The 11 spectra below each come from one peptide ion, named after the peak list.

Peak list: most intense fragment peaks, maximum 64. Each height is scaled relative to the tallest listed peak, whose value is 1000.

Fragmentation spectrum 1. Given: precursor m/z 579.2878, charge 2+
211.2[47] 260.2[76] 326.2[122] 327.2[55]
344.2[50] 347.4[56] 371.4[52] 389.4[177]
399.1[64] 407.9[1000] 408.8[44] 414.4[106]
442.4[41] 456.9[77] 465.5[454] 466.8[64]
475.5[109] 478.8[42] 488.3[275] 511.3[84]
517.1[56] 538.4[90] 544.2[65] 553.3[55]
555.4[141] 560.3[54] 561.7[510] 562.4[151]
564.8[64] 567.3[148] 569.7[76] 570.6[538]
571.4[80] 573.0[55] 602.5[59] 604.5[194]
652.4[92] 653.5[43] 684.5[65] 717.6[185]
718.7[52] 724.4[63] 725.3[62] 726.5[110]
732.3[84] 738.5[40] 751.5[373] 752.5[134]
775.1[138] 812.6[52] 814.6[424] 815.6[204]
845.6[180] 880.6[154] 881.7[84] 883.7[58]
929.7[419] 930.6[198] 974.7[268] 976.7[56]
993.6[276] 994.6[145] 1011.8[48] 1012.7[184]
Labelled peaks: {"260.2": "y2 +IK", "389.4": "y3 +E", "488.3": "y4 +V", "602.5": "y5 +N", "717.6": "y6 +D", "814.6": "y7 +P", "407.9": "y7²⁺", "929.7": "y8 +D", "465.5": "y8²⁺", "344.2": "b3 +EVD", "371.4": "y3-H2O", "211.2": "b2-H2O", "326.2": "b3-H2O", "538.4": "b5-H2O", "652.4": "b6-H2O", "751.5": "b7-H2O", "880.6": "b8-H2O", "993.6": "b9-H2O", "570.6": "precursor-H2O²⁺", "718.7": "y6 iso1", "752.5": "b7-H2O iso1", "815.6": "y7 iso1", "881.7": "b8-H2O iso1", "930.6": "y8 iso1", "994.6": "b9-H2O iso1"}
Best hit: EVDPDNVEIK
Probability: 99%
Bonds covered: 7 of 9
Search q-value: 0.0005
Residues the ladder does not order: E1-V2, I9-K10

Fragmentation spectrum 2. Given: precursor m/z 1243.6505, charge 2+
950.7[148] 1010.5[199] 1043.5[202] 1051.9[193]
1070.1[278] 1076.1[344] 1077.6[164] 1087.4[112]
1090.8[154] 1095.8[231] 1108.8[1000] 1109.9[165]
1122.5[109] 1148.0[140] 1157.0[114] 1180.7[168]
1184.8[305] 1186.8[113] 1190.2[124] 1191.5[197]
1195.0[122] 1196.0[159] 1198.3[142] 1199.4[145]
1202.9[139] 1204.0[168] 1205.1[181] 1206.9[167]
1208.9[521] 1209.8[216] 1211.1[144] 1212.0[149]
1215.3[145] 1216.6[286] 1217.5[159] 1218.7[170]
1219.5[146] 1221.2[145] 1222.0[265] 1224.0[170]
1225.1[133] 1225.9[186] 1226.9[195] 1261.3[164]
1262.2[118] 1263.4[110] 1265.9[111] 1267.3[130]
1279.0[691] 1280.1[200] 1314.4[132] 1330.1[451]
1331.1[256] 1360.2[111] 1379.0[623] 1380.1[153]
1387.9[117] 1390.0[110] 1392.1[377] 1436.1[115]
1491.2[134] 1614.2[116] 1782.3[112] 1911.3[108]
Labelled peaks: {"950.7": "y10", "1051.9": "y11 +T", "1108.8": "y12 +G", "1222.0": "y13 +L", "1279.0": "y14 +G", "1392.1": "y15 +L", "1491.2": "y16 +V", "1782.3": "y19 +SGM(ox)", "1911.3": "y20 +E", "1087.4": "y22²⁺ +YV", "1095.8": "b10", "1208.9": "b11 +L", "1265.9": "b12 +G", "1379.0": "b13 +L", "1436.1": "b14 +G", "1090.8": "y12-H2O", "1204.0": "y13-H2O", "1109.9": "y12 iso1", "1209.8": "b11 iso1", "1280.1": "y14 iso1", "1380.1": "b13 iso1"}
Best hit: AIEYVESGM(ox)VLGLGTGSTAAFVVAK
Probability: 90%
Bonds covered: 10 of 24
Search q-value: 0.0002
Residues the ladder does not order: A1-E3, Y4-V5, S7-M9, G16-K25

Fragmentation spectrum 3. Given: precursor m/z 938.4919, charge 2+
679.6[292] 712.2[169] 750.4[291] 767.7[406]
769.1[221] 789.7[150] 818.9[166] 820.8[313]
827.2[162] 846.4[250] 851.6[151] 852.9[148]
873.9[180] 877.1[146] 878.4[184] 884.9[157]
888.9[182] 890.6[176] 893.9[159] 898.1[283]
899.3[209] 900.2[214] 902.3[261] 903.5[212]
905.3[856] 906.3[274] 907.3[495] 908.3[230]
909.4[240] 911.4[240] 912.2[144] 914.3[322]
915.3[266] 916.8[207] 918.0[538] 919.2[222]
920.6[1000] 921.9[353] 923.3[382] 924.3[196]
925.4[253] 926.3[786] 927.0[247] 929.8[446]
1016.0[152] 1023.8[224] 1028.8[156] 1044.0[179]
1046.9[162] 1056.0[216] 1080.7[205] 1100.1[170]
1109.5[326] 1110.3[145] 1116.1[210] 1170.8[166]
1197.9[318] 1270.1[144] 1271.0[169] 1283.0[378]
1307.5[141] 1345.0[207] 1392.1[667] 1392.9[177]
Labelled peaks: {"679.6": "y5", "1023.8": "y9", "1080.7": "y10 +G", "1392.1": "y13 +PTL", "1197.9": "b12", "1345.0": "b13 +F", "929.8": "precursor-H2O²⁺", "1392.9": "y13 iso1"}
Best hit: SLQRPTLGGSAEFPYPR
Probability: 90%
Bonds covered: 5 of 16
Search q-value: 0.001
Residues the ladder does not order: S1-R4, P5-L7, G9-E12, P14-R17

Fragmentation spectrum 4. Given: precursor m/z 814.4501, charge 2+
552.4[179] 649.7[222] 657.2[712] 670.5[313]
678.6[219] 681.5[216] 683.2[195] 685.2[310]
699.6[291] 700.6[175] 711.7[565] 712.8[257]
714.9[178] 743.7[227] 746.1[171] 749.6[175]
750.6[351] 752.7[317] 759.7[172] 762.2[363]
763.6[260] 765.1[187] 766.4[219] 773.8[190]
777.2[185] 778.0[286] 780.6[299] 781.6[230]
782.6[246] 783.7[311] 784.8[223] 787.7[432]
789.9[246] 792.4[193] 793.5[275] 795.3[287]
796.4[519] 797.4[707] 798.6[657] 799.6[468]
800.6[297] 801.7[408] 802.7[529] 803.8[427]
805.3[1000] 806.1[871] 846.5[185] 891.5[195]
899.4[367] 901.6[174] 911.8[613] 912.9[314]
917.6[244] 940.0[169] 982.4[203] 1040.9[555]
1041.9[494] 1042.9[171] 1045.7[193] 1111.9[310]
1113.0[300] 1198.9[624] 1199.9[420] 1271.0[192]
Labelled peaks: {"711.7": "y7", "911.8": "y9 +VT", "1040.9": "y10 +E", "1111.9": "y11 +A", "1198.9": "y12 +S", "714.9": "y15²⁺ +GTA", "917.6": "b10", "712.8": "y7 iso1", "912.9": "y9 iso1", "1199.9": "y12 iso1"}
Best hit: EAGTASAEVTPIIIAGK
Probability: 90%
Bonds covered: 6 of 16
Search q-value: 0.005
Residues the ladder does not order: E1-A2, G3-A5, V9-T10, P11-K17

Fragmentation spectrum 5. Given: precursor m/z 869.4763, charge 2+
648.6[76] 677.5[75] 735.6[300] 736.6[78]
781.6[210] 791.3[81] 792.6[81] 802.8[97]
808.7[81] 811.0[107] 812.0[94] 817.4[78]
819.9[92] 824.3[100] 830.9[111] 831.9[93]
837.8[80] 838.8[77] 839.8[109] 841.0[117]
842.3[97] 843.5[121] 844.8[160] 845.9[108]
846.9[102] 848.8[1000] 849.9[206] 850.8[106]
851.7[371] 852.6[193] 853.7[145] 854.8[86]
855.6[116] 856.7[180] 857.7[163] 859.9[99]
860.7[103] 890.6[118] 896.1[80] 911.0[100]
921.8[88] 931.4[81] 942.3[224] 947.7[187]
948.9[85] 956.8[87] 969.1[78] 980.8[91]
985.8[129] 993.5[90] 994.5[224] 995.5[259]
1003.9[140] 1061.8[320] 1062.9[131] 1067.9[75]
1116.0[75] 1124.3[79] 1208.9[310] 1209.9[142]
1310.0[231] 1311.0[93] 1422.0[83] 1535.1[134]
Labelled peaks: {"648.6": "y6", "735.6": "y7 +S", "848.8": "y8 +I", "947.7": "y9 +V", "1061.8": "y10 +N", "1208.9": "y11 +F", "1310.0": "y12 +T", "677.5": "b6", "890.6": "b8 +NV", "1003.9": "b9 +I", "1422.0": "b13", "1535.1": "b14 +L", "985.8": "b9-H2O", "860.7": "precursor-H2O²⁺", "736.6": "y7 iso1", "849.9": "y8 iso1", "1062.9": "y10 iso1", "1209.9": "y11 iso1", "1311.0": "y12 iso1"}
Best hit: LSDLTFNVISTMVLGK
Probability: 99%
Bonds covered: 9 of 15
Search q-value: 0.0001
Residues the ladder does not order: L1-L4, T11-V13, G15-K16

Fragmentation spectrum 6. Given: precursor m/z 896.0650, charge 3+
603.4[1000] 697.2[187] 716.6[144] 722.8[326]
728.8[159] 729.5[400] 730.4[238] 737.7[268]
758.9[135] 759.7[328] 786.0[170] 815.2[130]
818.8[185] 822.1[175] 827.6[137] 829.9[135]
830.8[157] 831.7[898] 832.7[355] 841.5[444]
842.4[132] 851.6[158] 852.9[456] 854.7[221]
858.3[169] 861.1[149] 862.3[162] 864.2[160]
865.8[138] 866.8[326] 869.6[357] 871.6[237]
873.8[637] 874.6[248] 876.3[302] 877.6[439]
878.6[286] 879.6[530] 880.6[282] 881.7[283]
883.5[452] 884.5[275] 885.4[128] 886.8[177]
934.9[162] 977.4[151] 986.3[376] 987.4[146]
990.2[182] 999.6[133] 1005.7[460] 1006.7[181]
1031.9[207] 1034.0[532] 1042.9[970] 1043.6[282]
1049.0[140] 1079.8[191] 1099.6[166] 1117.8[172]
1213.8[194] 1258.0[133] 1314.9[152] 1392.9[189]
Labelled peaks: {"603.4": "y5", "716.6": "y6 +I", "879.6": "y7 +Y", "1213.8": "y10 +GNY", "786.0": "y14²⁺", "737.7": "b14²⁺", "986.3": "b18²⁺", "1042.9": "b19²⁺ or y8", "1099.6": "b10-NH3 or y20-H2O²⁺", "880.6": "y7 iso1"}
Best hit: DPEETDKATESQAAGNYYIPSDER
Probability: 90%
Bonds covered: 5 of 23
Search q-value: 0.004
Residues the ladder does not order: D1-E10, S11-A14, G15-Y17, P20-R24

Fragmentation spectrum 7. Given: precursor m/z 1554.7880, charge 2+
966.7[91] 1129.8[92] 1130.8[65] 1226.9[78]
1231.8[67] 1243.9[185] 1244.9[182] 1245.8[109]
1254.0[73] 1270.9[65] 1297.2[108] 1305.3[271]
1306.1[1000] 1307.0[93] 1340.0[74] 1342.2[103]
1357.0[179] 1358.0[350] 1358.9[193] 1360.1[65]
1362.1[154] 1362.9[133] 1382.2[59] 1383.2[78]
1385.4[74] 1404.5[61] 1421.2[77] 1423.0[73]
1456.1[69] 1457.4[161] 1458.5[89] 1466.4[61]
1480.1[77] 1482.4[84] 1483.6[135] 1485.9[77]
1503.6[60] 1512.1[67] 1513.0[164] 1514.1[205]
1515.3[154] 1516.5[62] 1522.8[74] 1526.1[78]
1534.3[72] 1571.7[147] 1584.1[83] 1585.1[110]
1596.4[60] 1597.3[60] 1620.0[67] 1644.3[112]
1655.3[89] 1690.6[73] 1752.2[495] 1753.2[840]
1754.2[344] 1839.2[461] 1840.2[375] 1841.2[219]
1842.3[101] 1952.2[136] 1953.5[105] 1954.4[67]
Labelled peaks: {"966.7": "y9", "1129.8": "y10 +Y", "1243.9": "y11 +N", "1357.0": "y12 +L", "1456.1": "y13 +V", "1513.0": "y14 +G", "1584.1": "y15 +A", "1752.2": "y17 +PA", "1839.2": "y18 +S", "1952.2": "y19 +L", "1305.3": "y25²⁺", "1362.1": "y26²⁺ +L", "1270.9": "b12", "1358.0": "b13 +S", "1526.1": "b15 +PA", "1753.2": "b18 +AGV", "1226.9": "y11-NH3", "1254.0": "b12-NH3", "1130.8": "y10 iso1", "1244.9": "y11 iso1", "1358.9": "b13 iso1", "1754.2": "b18 iso1", "1840.2": "y18 iso1"}
Best hit: SGELLPFGNLELSPAAGVLNYGQGLFEGMK
Probability: 90%
Bonds covered: 12 of 29
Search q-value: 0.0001
Residues the ladder does not order: S1-L4, P6-E11, P14-A15, G22-K30

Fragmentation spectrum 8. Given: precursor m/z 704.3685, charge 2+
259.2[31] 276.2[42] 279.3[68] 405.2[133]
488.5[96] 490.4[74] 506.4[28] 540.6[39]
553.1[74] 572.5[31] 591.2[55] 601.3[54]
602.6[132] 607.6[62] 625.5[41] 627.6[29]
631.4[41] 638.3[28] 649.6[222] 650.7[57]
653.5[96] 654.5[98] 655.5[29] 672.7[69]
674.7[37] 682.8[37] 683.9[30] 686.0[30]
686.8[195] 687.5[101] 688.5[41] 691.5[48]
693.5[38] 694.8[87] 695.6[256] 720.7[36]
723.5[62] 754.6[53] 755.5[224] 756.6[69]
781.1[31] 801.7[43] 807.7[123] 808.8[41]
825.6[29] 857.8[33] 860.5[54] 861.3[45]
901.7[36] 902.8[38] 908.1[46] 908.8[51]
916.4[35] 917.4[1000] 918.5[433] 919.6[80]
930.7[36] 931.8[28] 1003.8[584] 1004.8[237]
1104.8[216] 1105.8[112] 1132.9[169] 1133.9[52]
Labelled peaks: {"506.4": "y4", "607.6": "y5 +T", "720.7": "y6 +L", "807.7": "y7 +S", "1003.8": "y9 +PV", "1132.9": "y10 +E", "276.2": "b2 +M(ox)Q", "405.2": "b3 +E", "601.3": "b5 +PV", "801.7": "b7 +SL", "488.5": "y4-H2O", "259.2": "b2-NH3", "695.6": "precursor-H2O²⁺", "808.8": "y7 iso1", "1004.8": "y9 iso1", "1133.9": "y10 iso1"}
Best hit: M(ox)QEPVSLTFALR
Probability: 99%
Bonds covered: 6 of 11
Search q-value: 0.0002
Residues the ladder does not order: M1-Q2, P4-V5, F9-R12

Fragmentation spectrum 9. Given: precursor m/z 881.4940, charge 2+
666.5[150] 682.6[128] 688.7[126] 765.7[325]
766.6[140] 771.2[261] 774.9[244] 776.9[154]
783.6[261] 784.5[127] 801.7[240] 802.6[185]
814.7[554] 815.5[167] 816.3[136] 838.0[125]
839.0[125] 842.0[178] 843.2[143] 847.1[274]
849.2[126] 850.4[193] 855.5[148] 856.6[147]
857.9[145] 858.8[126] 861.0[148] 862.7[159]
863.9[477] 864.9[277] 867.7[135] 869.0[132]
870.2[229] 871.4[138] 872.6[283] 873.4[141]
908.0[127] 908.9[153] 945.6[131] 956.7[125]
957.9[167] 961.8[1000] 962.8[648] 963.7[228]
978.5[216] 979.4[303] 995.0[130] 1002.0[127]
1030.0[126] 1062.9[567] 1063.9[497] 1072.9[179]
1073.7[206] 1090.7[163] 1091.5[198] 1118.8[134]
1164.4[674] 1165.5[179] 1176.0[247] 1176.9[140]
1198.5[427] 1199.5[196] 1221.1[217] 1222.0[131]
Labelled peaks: {"666.5": "y6", "765.7": "y7 +V", "961.8": "y9 +PV", "1062.9": "y10 +T", "1176.0": "y11 +L", "801.7": "b8", "682.6": "b7-H2O", "783.6": "b8-H2O", "766.6": "y7 iso1", "784.5": "b8-H2O iso1", "962.8": "y9 iso1", "1176.9": "y11 iso1"}
Best hit: TLLDGSLTPVVAVFSSR
Probability: 90%
Bonds covered: 5 of 16
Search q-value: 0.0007
Residues the ladder does not order: T1-S6, P9-V10, A12-R17

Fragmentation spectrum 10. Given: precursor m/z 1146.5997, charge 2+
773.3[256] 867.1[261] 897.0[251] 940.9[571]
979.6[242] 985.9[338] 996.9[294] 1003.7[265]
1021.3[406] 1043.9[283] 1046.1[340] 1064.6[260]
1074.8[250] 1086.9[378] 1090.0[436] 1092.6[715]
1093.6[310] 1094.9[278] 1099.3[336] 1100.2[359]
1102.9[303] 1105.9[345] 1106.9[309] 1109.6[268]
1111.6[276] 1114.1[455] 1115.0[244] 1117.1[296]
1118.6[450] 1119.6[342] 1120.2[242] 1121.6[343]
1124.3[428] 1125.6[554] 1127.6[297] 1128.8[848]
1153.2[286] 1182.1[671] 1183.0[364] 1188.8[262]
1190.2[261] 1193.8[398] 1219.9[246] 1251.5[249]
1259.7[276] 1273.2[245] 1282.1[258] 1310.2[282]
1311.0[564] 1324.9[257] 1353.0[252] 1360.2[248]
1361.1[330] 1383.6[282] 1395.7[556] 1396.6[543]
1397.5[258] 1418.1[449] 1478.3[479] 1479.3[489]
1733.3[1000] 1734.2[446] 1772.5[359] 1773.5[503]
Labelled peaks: {"1090.0": "y9", "1188.8": "y10 +V", "1361.1": "y12 +AT", "1418.1": "y13 +G", "1733.3": "y16 +PAF", "940.9": "y17²⁺ +F", "1003.7": "b10", "985.9": "b10-H2O", "1086.9": "b11-H2O", "1734.2": "y16 iso1"}
Best hit: DVVVFPAFGATVQEMQLLAEK
Probability: 90%
Bonds covered: 7 of 20
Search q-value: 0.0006
Residues the ladder does not order: D1-V4, P6-F8, Q13-K21

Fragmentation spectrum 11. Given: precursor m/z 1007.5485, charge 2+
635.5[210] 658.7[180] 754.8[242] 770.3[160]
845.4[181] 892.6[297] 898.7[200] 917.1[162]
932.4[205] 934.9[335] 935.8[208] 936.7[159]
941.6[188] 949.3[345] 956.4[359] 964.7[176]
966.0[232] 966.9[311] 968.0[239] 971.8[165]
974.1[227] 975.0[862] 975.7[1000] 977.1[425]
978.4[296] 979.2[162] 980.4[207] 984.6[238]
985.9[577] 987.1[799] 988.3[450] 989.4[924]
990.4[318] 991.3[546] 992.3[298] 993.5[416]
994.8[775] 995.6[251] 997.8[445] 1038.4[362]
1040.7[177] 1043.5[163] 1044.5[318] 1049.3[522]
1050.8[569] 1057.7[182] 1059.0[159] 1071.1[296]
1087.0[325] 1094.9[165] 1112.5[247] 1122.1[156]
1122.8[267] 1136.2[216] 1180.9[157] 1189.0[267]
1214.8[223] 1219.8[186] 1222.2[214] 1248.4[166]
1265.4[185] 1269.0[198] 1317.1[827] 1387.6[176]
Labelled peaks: {"994.8": "y10", "1122.8": "y11 +K", "1219.8": "y12 +P", "1317.1": "y13 +P", "892.6": "b9", "1214.8": "b12 +KPP", "995.6": "y10 iso1"}
Best hit: SPPVSTEPPKPPEPLTGGVK
Probability: 90%
Bonds covered: 5 of 19
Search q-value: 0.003
Residues the ladder does not order: S1-E7, E13-K20

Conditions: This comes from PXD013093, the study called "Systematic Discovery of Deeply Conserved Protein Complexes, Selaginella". Taxonomy: Selaginella moellendorffii. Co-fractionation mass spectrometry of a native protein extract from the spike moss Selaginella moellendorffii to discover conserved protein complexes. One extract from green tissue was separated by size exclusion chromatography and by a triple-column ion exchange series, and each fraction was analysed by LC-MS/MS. The peptides result from digestion with trypsin. Data were collected on Orbitrap Fusion Lumos. Fragment masses are of low resolution, good to about 0.5 m/z.